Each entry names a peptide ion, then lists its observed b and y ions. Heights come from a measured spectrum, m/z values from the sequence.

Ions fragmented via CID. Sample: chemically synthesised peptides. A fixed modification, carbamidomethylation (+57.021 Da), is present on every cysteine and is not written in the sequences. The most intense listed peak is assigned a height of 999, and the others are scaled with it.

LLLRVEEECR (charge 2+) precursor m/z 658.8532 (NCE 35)
227.175	43	b2
298.218	3	b5 2+
335.150	712	y2
340.259	17	b3
411.177	8	y6 2+
427.261	6	b7 2+
464.192	275	y3
489.227	35	y7 2+
491.782	17	b8 2+
496.361	98	b4
545.769	32	y8 2+
571.797	16	b9 2+
593.235	264	y4
595.429	56	b5
602.311	37	y9 2+
722.277	139	y5
724.472	299	b6
821.346	295	y6
853.514	453	b7
977.447	2	y7
982.557	999	b8
1090.531	2	y8
1142.587	115	b9

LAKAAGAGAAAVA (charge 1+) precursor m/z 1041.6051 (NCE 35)
313.223	3	b3
384.261	11	b4
455.298	14	b5
512.319	18	b6
530.293	3	y7
583.356	73	b7
587.315	10	y8
640.378	63	b8
658.352	14	y9
711.415	117	b9
729.389	9	y10
782.452	192	b10
853.489	347	b11
857.484	45	y11
928.521	5	y12
952.557	999	b12

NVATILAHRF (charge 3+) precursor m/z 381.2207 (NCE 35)
166.086	15	y1
214.119	111	b2
230.127	2	y3 2+
265.645	4	y4 2+
285.156	8	b3
322.187	13	y2
378.729	1	y6 2+
386.203	1	b4
429.253	45	y7 2+
464.772	999	y8 2+
488.788	14	b9 2+
499.287	1	b5
514.306	16	y9 2+
530.283	8	y4
612.372	1	b6
643.367	2	y5
683.409	1	b7
756.452	1	y6
857.499	1	y7

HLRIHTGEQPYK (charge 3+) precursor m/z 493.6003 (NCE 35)
147.113	38	y1
204.118	8	y3 2+
204.129	8	b3 2+
251.150	79	b2
260.671	10	b4 2+
268.147	20	y4 2+
310.176	43	y2
329.201	210	b5 2+
332.669	5	y5 2+
361.179	22	y6 2+
379.725	98	b6 2+
407.229	179	y3
407.251	179	b3
408.235	140	b7 2+
411.703	81	y7 2+
472.757	303	b8 2+
480.233	49	y8 2+
520.335	29	b4
535.287	52	y4
536.775	999	y9 2+
536.786	999	b9 2+
585.312	155	b10 2+
614.825	179	y10 2+
657.394	195	b5
664.330	30	y5
666.844	425	b11 2+
671.367	400	y11 2+
721.352	120	y6
758.442	33	b6
815.464	62	b7
822.399	145	y7
944.506	17	b8
959.458	6	y8
1072.542	43	y9
1072.565	43	b9
1169.617	1	b10

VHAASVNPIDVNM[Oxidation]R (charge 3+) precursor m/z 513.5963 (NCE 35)
175.119	4	y1
218.602	1	y3 2+
233.624	2	b5 2+
237.135	12	b2
268.136	10	y4 2+
283.158	4	b6 2+
322.154	15	y2
325.650	8	y5 2+
340.180	26	b7 2+
379.209	4	b4
382.192	3	y6 2+
466.241	15	b5
487.740	58	y8 2+
535.266	138	y4
537.274	11	y9 2+
565.309	64	b6
580.790	7	y10 2+
609.317	9	b12 2+
616.309	5	y11 2+
650.293	999	y5
679.352	456	b7
682.835	10	b13 2+
720.357	2	y13 2+
763.377	39	y6
776.405	7	b8
860.429	69	y7
889.489	8	b9
974.472	1	y8
1004.516	9	b10
1073.541	1	y9
1103.584	1	b11
1231.610	1	y11

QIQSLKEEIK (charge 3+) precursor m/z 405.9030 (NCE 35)
147.113	63	y1
195.123	20	y3 2+
242.150	120	b2
260.197	862	y2
323.692	278	y5 2+
349.713	21	b6 2+
370.208	25	b3
380.234	69	y6 2+
389.239	70	y3
423.750	999	y7 2+
457.241	11	b4
487.779	444	y8 2+
518.282	145	y4
535.298	145	b9 2+
544.322	84	y9 2+
570.325	35	b5
646.377	40	y5
698.420	14	b6
759.461	2	y6
827.462	3	b7
846.493	2	y7
956.505	3	b8

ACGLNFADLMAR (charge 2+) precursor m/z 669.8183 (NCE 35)
232.075	95	b2
246.156	102	y2
289.096	96	b3
377.197	198	y3
402.181	131	b4
412.210	11	y7 2+
469.232	19	y8 2+
490.281	415	y4
516.224	136	b5
554.284	82	y10 2+
605.308	425	y5
634.300	296	y11 2+
663.292	68	b6
676.345	617	y6
734.329	87	b7
823.413	574	y7
849.356	186	b8
937.456	999	y8
962.440	87	b9
1050.540	123	y9
1093.480	68	b10
1107.562	853	y10
1164.518	54	b11

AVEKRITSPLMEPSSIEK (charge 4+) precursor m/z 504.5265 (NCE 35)
147.113	4	y1
171.113	4	b2
195.123	2	y3 2+
233.150	5	b6 3+
276.155	11	y2
282.155	5	y5 2+
295.843	6	b8 3+
300.155	2	b3
328.194	21	b9 3+
330.682	404	y6 2+
349.221	5	b6 2+
365.889	18	b10 3+
389.239	11	y3
395.203	30	y7 2+
428.250	7	b4
443.261	35	b8 2+
460.723	45	y8 2+
476.271	61	y4
491.788	223	b9 2+
548.330	999	b10 2+
563.304	40	y5
565.792	7	y10 2+
572.650	3	y15 3+
580.650	3	b16 3+
609.308	12	y11 2+
613.850	434	b11 2+
615.664	19	y16 3+
623.664	45	b17 3+
648.687	11	y17 3+
659.832	5	y12 2+
660.356	480	y6
678.371	669	b12 2+
697.436	5	b6
716.374	4	y13 2+
726.898	2	b13 2+
770.414	8	b14 2+
789.399	47	y7
794.424	1	y14 2+
813.930	3	b15 2+
858.472	1	y15 2+
870.472	12	b16 2+
885.515	3	b8
920.439	9	y8
922.993	1	y16 2+
972.527	1	y17 2+
1130.576	1	y10

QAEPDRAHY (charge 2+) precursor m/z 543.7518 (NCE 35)
182.081	78	y1
200.103	121	b2
273.643	9	y4 2+
319.140	79	y2
329.146	304	b3
331.156	8	y5 2+
349.167	1	b6 2+
379.683	273	y6 2+
384.685	7	b7 2+
390.177	42	y3
426.198	5	b4
444.204	999	y7 2+
453.215	819	b8 2+
479.723	54	y8 2+
546.278	14	y4
661.305	15	y5
697.326	24	b6
758.358	708	y6
768.363	83	b7
887.401	207	y7
905.422	34	b8
958.438	17	y8

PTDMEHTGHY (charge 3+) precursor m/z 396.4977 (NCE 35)
160.074	1	y2 2+
182.081	345	y1
199.108	125	b2
239.108	11	y4 2+
307.638	187	y5 2+
314.135	132	b3
319.140	60	y2
356.142	320	b6 2+
372.159	30	y6 2+
376.162	185	y3
406.666	23	b7 2+
435.177	18	b8 2+
437.679	264	y7 2+
445.175	64	b4
477.209	368	y4
495.193	646	y8 2+
503.706	999	b9 2+
545.717	736	y9 2+
574.218	136	b5
614.268	142	y5
711.277	18	b6
743.311	37	y6
812.324	7	b7
869.346	27	b8
874.351	19	y7
989.378	2	y8